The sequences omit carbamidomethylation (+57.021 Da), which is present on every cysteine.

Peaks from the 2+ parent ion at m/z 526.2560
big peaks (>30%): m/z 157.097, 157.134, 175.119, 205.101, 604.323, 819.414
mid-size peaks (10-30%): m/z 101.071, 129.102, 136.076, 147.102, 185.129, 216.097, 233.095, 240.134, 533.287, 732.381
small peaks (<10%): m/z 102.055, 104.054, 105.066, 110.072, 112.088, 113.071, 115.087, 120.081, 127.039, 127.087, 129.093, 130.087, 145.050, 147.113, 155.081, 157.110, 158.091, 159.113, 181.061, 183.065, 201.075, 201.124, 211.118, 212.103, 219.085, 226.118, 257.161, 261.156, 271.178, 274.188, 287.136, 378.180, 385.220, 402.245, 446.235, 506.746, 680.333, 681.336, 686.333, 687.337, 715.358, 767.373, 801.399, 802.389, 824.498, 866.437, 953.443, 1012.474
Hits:
1. TMSQAMQVR (prob. 99%)
Theoretical neutral mass: 1050.4950 Da
Protein's organism: Chlamydomonas reinhardtii
Precursor neutral mass: 1050.497 Da
Stretches of unproven order: T1-M2
Assignments: 175.119 [y1], 274.188 [y2], 402.245 [y3], 533.287 [y4], 604.323 [y5], 732.381 [y6], 819.414 [y7], 233.095 [b2], 157.110 [y1-18], 158.091 [y1-17], 257.161 [y2-17], 385.220 [y3-17], 715.358 [y6-17], 801.399 [y7-18], 802.389 [y7-17], 205.101 [a2], 216.097 [int. SQ], 287.136 [int. SQA], 101.071 [immonium Q], 104.054 [immonium M], 112.088 [immonium R-17]

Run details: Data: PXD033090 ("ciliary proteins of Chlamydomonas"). The material is from Chlamydomonas reinhardtii. The sample: strain: 21gr (CC-1690, mt+); genotype: wild type; material: cilia. Proteolysis was carried out with trypsin. For these measurements the instrument was Q Exactive HF and fragmentation was done by HCD.